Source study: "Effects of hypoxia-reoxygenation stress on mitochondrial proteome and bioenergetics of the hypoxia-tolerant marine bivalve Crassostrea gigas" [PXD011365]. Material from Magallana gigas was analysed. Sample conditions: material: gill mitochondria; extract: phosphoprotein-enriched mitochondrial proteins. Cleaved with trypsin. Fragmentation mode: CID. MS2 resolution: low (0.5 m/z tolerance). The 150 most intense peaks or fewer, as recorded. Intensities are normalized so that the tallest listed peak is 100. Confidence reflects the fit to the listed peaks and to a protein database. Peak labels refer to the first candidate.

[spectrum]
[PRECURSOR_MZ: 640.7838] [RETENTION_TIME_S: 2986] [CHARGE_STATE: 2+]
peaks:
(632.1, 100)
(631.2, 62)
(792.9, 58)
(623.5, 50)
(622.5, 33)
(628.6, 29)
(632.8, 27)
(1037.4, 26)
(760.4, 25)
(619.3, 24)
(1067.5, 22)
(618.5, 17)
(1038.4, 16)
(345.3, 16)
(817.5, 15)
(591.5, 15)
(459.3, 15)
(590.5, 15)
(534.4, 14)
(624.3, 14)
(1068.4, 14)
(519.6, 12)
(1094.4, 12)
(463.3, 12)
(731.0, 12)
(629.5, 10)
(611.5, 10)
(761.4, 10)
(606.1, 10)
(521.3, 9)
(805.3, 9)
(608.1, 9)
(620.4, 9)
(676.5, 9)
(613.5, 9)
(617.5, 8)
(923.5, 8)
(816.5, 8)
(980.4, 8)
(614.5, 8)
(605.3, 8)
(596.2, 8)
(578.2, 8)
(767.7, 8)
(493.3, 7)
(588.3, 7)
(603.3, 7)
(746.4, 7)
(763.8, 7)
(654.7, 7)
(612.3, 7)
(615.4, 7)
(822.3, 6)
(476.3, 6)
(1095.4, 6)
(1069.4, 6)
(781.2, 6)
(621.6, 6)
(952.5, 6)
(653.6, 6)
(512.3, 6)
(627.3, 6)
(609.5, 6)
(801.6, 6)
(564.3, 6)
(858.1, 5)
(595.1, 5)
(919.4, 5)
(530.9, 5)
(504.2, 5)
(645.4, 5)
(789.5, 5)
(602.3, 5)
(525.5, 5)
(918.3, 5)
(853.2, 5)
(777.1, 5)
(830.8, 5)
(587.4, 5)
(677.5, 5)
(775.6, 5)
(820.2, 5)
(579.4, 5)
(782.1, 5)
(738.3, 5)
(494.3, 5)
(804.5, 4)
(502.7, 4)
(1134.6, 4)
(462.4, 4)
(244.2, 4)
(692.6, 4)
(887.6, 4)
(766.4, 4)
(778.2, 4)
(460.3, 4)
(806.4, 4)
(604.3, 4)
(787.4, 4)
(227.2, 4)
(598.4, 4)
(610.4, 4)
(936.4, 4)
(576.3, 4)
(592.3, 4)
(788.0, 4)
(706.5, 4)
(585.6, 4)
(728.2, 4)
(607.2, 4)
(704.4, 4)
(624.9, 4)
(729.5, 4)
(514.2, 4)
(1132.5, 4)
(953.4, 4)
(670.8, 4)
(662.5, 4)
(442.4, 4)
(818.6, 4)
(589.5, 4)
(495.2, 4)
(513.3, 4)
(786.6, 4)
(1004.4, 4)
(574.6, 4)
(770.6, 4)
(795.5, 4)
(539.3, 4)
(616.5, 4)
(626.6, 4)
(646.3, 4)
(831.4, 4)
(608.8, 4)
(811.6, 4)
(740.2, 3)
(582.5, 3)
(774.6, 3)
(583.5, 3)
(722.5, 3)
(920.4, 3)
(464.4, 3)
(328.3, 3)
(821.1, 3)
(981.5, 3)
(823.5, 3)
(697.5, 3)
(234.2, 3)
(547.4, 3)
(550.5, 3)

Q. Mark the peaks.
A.
345.3: y3+
459.3: y4+
588.3: y5+
645.4: y6+
760.4: y7+
923.5: y8+
980.4: y9+
1037.4: y10+
519.6: y10++
1094.4: y11+
244.2: b2+
521.3: b5+
822.3: b8+
936.4: b9+
1134.6: b11+
328.3: y3-NH3+
627.3: y6-H2O+
919.4: b9-NH3+
632.1: parent-H2O++
460.3: y4+ 13C
589.5: y5+ 13C
761.4: y7+ 13C
823.5: b8+ 13C
920.4: b9-NH3+ 13C
981.5: y9+ 13C
1038.4: y10+ 13C
1095.4: y11+ 13C

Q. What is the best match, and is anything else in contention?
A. WGGGYDGENPTK
Match confidence: 90%

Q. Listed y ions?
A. y3, y4, y5, y6, y7, y8, y9, y10 and y11.

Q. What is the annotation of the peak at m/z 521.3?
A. The signal at m/z 521.3 is annotated b5+: the first 5 residues (WGGGY), charge 1+.